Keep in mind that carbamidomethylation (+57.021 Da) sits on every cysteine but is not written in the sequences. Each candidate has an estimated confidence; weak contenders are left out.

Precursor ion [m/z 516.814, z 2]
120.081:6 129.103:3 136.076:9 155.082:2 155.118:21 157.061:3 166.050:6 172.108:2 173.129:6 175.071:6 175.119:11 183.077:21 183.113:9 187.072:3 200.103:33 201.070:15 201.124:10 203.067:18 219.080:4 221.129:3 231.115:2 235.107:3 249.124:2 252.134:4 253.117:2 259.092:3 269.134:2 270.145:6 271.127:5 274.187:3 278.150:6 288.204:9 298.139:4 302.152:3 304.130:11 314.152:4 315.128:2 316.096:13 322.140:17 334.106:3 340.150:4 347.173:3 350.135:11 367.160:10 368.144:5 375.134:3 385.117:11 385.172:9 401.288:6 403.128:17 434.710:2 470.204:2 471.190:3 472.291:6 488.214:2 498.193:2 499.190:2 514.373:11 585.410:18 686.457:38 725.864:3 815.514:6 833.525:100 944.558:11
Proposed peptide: AQFTALLLR
ID confidence: 99%
Molecular formula: C48H81N13O12
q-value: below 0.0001
Source protein: SLH domain-containing protein (Moth_2341, Q2RG12)
Stretches of unproven order: A1-Q2
Peak labels:
mz,ion
120.081,imm. F
172.108,a2
175.119,y1
183.077,b2-17
200.103,b2
221.129,internal FT-28
231.115,internal FT-18
249.124,internal FT
288.204,y2
347.173,b3
401.288,y3
472.291,y8-18(2+)
514.373,y4
585.410,y5
686.457,y6
815.514,y7-18
833.525,y7
944.558,y8-17

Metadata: Organism of origin: Moorella thermoacetica ATCC 39073. The enzyme used for digestion was trypsin. Instrument: Orbitrap Fusion Lumos, HCD.